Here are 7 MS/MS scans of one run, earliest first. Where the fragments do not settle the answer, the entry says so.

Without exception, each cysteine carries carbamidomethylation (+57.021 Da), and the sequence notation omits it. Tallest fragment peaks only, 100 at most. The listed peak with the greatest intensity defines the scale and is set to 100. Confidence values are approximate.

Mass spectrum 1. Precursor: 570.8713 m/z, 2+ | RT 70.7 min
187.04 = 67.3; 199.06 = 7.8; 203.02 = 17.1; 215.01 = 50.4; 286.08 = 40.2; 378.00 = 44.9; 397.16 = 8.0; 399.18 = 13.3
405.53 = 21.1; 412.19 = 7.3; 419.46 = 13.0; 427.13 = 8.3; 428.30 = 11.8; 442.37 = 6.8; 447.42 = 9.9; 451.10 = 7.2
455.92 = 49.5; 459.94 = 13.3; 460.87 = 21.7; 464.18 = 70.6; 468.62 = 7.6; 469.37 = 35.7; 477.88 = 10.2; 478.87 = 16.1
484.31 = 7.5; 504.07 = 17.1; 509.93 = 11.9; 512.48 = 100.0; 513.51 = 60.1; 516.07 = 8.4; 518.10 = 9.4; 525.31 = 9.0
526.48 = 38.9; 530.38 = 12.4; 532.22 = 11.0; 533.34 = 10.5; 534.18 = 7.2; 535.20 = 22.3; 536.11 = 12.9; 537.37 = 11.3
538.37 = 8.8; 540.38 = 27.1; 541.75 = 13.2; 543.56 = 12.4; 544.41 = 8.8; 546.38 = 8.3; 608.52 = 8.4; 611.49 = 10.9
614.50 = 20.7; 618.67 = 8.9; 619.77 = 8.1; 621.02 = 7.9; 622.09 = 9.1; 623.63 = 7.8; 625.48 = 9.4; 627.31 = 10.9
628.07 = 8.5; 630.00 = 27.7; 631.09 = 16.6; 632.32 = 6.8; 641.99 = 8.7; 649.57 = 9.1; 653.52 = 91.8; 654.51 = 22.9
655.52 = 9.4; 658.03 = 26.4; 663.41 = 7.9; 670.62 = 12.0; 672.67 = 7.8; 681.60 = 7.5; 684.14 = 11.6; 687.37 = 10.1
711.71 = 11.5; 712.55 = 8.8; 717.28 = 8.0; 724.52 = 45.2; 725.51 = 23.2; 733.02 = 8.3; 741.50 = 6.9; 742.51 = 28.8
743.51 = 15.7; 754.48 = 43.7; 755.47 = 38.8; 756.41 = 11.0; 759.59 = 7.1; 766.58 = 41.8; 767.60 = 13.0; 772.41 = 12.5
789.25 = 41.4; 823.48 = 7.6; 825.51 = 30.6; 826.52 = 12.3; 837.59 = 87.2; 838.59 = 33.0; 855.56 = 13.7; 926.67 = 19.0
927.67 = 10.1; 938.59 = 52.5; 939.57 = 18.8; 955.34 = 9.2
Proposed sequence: DVALKKGIIIA
Est. probability: 99%
Mods: none; Calculated monoisotopic mass: 1139.7278 Da; Mass error: +0.2 ppm; Cleavages seen: 7 of 10; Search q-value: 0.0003; Source protein: Phosphoribosylaminoimidazole-succinocarboxamide synthase (ade7, Q9UUB4); Protein positions: 197-207; Residues whose order the peaks leave open: D1-V2, K6-I8
Peaks accounted for: y2 203.02, y6 614.50, y7 742.51, y8 855.56, y8(2+) 428.30, y9 926.67, b2 215.01, b3 286.08, b4 399.18, b8 825.51, b9 938.59, b10(2+) 526.48, a2 187.04, y7+i 743.51, b8+i 826.52, y9+i 927.67, b9+i 939.57

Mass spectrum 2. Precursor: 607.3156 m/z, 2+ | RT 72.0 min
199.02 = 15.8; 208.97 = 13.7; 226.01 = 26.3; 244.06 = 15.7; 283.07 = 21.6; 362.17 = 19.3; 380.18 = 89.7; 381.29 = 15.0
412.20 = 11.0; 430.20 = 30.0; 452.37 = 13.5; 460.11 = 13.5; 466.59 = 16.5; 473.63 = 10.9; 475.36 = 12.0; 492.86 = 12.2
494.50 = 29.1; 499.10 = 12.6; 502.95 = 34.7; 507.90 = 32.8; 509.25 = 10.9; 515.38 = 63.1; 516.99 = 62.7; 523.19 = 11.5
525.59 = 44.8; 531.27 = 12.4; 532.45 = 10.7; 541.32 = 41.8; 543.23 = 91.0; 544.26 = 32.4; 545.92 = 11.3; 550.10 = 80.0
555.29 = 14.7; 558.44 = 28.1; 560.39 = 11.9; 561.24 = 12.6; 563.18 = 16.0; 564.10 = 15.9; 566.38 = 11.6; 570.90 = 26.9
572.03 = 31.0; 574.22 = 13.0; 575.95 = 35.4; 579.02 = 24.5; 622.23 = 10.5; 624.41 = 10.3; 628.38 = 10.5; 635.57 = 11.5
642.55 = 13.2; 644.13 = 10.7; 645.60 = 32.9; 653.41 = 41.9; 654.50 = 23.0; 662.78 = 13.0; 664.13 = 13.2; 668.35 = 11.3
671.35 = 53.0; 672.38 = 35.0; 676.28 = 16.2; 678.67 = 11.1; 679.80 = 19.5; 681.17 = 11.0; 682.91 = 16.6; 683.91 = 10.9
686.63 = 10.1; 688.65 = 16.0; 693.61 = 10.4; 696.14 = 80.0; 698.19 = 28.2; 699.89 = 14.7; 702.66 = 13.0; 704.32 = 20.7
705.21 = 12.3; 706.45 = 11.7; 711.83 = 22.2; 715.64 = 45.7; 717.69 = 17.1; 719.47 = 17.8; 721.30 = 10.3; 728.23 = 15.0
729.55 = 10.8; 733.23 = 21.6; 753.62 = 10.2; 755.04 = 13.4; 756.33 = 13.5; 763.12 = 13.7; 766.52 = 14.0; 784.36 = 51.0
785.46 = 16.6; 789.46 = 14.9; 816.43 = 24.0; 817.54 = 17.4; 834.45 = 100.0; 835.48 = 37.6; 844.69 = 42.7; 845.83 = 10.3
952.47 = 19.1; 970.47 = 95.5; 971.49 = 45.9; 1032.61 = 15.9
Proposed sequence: DKWKIYPTY
Est. probability: 99%
Mods: none; Calculated monoisotopic mass: 1212.6179 Da; Mass error: -1.0 ppm; Cleavages seen: 7 of 8; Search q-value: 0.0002; Source protein: Probable glutamine--tRNA ligase (qrs1, Q9Y7Y8); Protein positions: 439-447; Residues whose order the peaks leave open: K4-I5
Peaks accounted for: y2 283.07, y3 380.18, y4 543.23, y6 784.36, y7 970.47, y8(2+) 550.10, b2 244.06, b3 430.20, b5 671.35, b6 834.45, b8 1032.61, b8(2+) 516.99, y3-H2O 362.17, y7-H2O 952.47, b2-H2O 226.01, b3-H2O 412.20, b5-H2O 653.41, b6-H2O 816.43, y3+i 381.29, y4+i 544.26, b5-H2O+i 654.50, y6+i 785.46, b6+i 835.48, y7+i 971.49

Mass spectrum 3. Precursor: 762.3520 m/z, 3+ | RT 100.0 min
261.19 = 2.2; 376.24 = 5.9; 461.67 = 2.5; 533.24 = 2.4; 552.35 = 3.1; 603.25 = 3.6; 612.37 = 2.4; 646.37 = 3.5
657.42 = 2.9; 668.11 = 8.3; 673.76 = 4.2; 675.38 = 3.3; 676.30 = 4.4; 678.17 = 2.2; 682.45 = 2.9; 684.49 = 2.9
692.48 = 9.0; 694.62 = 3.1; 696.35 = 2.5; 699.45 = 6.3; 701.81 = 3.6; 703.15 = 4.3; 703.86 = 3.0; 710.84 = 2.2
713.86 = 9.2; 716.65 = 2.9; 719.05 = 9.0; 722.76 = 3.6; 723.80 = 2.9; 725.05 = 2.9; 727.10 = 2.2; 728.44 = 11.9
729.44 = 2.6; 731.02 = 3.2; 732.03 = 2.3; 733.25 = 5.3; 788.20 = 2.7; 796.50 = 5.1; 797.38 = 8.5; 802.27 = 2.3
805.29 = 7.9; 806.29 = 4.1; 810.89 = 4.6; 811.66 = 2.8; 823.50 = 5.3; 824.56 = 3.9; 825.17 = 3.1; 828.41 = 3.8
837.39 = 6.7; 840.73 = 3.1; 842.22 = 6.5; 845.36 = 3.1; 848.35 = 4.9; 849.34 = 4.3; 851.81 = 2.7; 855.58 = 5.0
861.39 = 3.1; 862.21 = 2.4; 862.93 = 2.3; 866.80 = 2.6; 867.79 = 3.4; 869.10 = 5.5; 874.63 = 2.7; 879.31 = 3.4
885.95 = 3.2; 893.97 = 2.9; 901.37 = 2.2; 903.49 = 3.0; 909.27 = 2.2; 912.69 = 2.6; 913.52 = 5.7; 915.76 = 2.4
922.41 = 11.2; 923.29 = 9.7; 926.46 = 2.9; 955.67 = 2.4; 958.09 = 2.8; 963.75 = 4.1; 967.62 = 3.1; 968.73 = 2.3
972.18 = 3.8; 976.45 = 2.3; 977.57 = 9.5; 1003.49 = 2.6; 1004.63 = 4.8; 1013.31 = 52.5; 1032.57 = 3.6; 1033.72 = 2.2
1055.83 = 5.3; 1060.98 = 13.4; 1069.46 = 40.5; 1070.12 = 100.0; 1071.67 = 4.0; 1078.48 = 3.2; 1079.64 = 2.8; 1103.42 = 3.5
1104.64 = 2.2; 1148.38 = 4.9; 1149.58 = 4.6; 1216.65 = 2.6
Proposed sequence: DKYEGVTEPEGEFELTEAIE
Est. probability: 99%
Mods: none; Calculated monoisotopic mass: 2284.0271 Da; Mass error: +3.1 ppm; Cleavages seen: 6 of 19; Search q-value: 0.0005; Residues whose order the peaks leave open: D1-V6, T7-E8, P9-E12, F13-E17
Peaks accounted for: y2 261.19, b6 692.48, b8 922.41, b12(2+) 668.11, b17(2+) 977.57, b18(2+) 1013.31, b19(2+) 1069.46, b19-NH3(2+) or b19-H2O(2+) 1060.98

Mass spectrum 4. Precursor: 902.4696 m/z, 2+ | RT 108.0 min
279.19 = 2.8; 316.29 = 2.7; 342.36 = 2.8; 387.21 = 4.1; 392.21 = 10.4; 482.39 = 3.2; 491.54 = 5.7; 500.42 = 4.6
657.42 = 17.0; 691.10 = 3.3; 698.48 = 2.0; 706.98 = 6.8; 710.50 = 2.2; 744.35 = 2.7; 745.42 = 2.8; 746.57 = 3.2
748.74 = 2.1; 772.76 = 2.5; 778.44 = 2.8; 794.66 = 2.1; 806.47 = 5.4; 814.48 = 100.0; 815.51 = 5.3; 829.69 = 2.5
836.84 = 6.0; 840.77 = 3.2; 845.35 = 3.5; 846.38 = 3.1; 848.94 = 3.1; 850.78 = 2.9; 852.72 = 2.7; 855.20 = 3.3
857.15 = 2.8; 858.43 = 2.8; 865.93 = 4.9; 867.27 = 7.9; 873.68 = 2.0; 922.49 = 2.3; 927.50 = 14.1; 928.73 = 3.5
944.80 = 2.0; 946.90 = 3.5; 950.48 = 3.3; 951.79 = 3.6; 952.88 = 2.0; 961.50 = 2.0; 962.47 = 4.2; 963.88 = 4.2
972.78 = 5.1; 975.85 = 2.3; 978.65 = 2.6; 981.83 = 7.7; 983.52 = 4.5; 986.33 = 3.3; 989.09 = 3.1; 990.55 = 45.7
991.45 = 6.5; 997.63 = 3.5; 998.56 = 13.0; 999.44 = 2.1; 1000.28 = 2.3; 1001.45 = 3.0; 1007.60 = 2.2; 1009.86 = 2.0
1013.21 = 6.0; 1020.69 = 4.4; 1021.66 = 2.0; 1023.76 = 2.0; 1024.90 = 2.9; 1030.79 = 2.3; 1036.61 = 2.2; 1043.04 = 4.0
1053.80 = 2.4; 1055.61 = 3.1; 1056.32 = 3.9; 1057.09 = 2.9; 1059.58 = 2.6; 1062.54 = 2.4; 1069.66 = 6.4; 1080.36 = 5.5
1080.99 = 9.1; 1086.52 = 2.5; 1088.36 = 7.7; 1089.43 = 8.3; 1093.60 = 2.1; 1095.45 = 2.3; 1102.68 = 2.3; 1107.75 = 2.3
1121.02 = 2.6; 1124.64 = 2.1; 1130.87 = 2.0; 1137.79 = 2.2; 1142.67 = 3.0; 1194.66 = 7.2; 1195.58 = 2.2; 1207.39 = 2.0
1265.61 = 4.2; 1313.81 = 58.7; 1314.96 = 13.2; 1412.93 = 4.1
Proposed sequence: DYIVPFAAIPENGREI
Est. probability: 99%
Mods: none; Calculated monoisotopic mass: 1802.9203 Da; Mass error: +2.4 ppm; Cleavages seen: 6 of 15; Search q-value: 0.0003; Source protein: Fatty acid synthase subunit alpha (fas2, Q10289); Protein positions: 724-739; Residues whose order the peaks leave open: D1-Y2, P5-A7, P10-I16
Peaks accounted for: y7 814.48, y8 927.50, y9 998.56, y12 1313.81, y12(2+) 657.42, b2 279.19, b3 392.21, b7 806.47, b9 990.55, a7 778.44, y7+i 815.51, b9+i 991.45, y9+i 999.44, y12+i 1314.96

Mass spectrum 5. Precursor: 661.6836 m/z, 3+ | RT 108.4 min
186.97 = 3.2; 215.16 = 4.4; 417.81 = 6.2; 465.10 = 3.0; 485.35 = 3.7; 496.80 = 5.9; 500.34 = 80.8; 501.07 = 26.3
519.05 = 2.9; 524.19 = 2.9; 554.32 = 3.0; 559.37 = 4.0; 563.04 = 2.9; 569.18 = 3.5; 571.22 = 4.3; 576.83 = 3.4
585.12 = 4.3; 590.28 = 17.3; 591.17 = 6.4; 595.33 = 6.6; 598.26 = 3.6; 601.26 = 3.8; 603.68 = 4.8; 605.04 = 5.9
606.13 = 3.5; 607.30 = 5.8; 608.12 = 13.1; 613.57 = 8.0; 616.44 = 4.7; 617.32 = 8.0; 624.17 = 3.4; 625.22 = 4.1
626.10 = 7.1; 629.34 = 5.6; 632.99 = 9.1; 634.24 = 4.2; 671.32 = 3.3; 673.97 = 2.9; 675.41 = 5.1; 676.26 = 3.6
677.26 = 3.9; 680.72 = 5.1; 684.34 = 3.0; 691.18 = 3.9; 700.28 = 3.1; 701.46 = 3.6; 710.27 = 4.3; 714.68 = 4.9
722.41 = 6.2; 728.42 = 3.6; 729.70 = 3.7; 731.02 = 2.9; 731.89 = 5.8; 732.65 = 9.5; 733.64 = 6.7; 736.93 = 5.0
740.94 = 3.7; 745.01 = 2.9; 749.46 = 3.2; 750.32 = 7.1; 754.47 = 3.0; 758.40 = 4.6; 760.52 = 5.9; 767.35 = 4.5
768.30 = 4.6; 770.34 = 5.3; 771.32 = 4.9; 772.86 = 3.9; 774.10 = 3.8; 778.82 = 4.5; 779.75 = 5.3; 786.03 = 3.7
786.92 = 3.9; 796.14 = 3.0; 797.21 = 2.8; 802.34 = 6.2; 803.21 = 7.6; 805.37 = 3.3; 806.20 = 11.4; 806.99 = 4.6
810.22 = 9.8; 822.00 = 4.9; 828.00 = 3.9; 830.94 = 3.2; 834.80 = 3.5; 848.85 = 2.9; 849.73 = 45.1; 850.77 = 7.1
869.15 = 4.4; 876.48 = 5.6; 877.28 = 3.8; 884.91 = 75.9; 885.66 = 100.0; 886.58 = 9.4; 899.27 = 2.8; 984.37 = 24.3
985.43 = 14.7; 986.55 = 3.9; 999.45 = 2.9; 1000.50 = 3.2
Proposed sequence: DVASFLHVDPKKGLFYF
Est. probability: 99%
Mods: none; Calculated monoisotopic mass: 1982.0302 Da; Mass error: -0.6 ppm; Cleavages seen: 6 of 16; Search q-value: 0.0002; Source protein: Pre-mRNA-splicing factor brr2 (brr2, Q9UT24); Protein positions: 699-715; Residues whose order the peaks leave open: D1-V2, L6-H7, V8-D9, P10-F17
Peaks accounted for: y8(2+) 500.34, y12(2+) 732.65, y13(2+) 806.20, y14(2+) 849.73, y15(2+) 884.91, y15(3+) 590.28, b2 215.16, b7 770.34, b9 984.37, b9+i 985.43

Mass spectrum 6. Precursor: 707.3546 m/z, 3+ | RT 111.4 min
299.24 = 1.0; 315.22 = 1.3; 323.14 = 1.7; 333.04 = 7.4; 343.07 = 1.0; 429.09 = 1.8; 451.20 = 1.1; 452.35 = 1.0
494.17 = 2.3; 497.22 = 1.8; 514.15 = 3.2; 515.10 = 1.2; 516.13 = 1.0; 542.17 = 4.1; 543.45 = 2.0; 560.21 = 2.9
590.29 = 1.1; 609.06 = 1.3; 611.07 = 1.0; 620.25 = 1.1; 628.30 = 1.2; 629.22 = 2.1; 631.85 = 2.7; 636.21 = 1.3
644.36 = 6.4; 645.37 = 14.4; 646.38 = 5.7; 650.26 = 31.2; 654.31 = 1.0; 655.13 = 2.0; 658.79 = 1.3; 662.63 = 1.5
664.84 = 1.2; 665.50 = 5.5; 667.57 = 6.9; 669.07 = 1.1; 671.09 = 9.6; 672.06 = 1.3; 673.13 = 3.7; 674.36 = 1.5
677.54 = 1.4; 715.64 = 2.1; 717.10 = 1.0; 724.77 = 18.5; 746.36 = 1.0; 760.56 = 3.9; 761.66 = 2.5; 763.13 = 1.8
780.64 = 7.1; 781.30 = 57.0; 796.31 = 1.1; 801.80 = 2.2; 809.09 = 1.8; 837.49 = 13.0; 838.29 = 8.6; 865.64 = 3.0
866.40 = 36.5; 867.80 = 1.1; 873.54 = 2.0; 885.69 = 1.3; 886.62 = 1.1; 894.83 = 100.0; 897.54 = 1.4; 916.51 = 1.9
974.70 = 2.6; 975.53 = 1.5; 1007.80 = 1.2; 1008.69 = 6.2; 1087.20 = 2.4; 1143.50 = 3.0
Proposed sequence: DGCGGLLNAFELIDPKCKL
Est. probability: 99%
Mods: only the fixed ones; Calculated monoisotopic mass: 2119.0442 Da; Mass error: -1.0 ppm; Cleavages seen: 9 of 18; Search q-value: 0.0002; Source protein: Probable methionine--tRNA ligase, cytoplasmic (rar1, Q9UUF2); Protein positions: 377-395; Residues whose order the peaks leave open: D1-G2, F10-D14, P15-L19
Peaks accounted for: y5 645.37, y10(2+) 631.85, y11(2+) 667.57, y12(2+) 724.77, y13(2+) 781.30, y14(2+) 837.49, y15(2+) 866.40, y16(2+) 894.83, y17(2+) 974.70, y17(3+) 650.26, b3 333.04, b6 560.21, b6-H2O 542.17, y5+i 646.38

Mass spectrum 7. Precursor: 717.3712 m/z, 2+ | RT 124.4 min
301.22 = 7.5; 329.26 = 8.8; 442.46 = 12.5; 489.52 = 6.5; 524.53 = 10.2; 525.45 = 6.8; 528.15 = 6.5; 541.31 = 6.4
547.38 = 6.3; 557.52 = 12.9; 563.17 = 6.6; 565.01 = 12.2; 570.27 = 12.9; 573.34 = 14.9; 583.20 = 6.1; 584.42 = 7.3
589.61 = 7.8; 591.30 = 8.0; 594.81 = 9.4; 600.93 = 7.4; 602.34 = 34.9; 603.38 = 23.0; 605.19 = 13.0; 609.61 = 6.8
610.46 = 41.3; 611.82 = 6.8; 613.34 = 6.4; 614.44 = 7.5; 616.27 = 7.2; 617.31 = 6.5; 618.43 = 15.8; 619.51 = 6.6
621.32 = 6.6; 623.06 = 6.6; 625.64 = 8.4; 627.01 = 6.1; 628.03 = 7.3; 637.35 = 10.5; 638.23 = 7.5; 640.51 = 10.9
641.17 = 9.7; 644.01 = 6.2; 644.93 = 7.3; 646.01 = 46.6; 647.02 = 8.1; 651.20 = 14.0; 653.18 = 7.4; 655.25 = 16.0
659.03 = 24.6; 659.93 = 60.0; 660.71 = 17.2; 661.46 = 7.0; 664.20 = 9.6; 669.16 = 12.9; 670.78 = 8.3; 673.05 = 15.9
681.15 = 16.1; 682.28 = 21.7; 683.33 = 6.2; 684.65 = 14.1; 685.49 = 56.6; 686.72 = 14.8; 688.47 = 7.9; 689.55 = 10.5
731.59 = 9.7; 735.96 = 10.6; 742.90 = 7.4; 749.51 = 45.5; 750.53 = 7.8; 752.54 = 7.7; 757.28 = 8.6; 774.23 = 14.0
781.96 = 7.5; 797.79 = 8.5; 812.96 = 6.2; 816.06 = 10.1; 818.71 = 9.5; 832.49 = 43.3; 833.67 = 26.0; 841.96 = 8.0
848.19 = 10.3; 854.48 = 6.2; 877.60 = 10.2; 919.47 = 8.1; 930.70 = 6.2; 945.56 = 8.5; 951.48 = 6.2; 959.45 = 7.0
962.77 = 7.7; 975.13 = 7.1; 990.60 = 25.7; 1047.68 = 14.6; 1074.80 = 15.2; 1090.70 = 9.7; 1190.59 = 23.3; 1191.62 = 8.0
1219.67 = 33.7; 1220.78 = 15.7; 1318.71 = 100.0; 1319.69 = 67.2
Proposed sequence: DLMELFKIGGDVP
Est. probability: 70%
Also possible: LDMELFKIGGDVP 30%
The peaks leave doubt about the order of one residue pair.
Peaks accounted for for the leading candidate: y7 685.49, y8 832.49, y9 945.56, b5 602.34, b6 749.51, b7 877.60, b8 990.60, b9 1047.68, b9(2+) 524.53, b11 1219.67, b11(2+) 610.46, b5-H2O 584.42, y12(2+) or b12(2+) 659.93, y12 or b12 1318.71, b6+i 750.53, y8+i 833.67, b11+i 1220.78

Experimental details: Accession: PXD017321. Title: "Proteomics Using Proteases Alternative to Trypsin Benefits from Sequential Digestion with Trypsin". Organism of origin: Schizosaccharomyces pombe OY26. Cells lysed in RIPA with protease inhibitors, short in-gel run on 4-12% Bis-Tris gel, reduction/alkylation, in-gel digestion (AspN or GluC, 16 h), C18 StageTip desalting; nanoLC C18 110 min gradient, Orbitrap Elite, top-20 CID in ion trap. Sample details: strain: oy26; material: whole cell lysate; extract: in-gel digest with AspN. The digestion used Asp-N. The peptide ions were fragmented by CID; the mass spectrometer was LTQ Orbitrap Elite. Expect fragment mass errors of up to 0.5 m/z.